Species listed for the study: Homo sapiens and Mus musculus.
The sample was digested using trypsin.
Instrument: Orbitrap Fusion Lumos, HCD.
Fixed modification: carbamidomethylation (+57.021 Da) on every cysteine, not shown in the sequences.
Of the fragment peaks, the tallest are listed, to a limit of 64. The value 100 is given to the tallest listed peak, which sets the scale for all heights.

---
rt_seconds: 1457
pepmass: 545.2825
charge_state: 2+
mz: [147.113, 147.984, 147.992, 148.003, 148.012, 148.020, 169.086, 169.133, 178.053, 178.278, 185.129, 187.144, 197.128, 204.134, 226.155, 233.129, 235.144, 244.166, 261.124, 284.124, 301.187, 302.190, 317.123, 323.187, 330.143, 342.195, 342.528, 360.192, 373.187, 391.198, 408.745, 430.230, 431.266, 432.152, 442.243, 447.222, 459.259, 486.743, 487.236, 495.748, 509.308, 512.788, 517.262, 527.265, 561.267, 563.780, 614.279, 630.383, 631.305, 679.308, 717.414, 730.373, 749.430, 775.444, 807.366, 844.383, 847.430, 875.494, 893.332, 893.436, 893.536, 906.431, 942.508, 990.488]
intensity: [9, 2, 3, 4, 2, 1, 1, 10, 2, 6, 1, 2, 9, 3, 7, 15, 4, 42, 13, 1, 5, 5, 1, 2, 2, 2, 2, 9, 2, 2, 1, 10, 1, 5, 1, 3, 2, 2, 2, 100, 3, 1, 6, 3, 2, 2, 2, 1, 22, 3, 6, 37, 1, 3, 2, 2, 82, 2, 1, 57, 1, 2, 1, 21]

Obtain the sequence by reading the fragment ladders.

The precursor m/z of 545.2825 at charge 2+ translates to a neutral mass of 1088.550 Da.

Here is the y series, read from the C-terminus and starting from water plus a proton (19.018):
y1 147.113: +128.095 = K
y? 430.230: +283.117 = a gap, perhaps P + W
y? 517.262: +87.032 = S
y? 631.305: +114.043 = N
y? 730.373: +99.068 = V
y? 893.436: +163.063 = Y
y? 990.488: +97.052 = P
Going from the last y ion to the whole peptide (MH+): 99.07 = V

b series, N-terminal end first, starting from the mass of a proton (1.007):
b2 197.128: +196.121 = a gap, perhaps P + V
b3 360.192: +163.064 = Y
b4 459.259: +99.067 = V

The steps fix VPYVNS{283.117}K, where a mass stands for residues that they leave open.

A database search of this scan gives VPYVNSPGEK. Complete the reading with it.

PGE weighs 283.117, for the gap of 283.117.
Total: 1088.550 Da calculated, 1088.550 Da from the precursor.

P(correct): 99%
Fragment matches:
495.748 y9^2
893.436 y8
730.373 y7
631.305 y6
990.488 y9
233.129 internal PY-CO
261.124 internal PY
430.230 y4
169.133 a2
197.128 b2
147.113 y1
360.192 b3
517.262 y5
447.222 y8^2
459.259 b4
614.279 y6-NH3
486.743 y9-H2O^2
561.267 internal PYVNS
487.236 y9-NH3^2
284.124 internal PGE
431.266 a4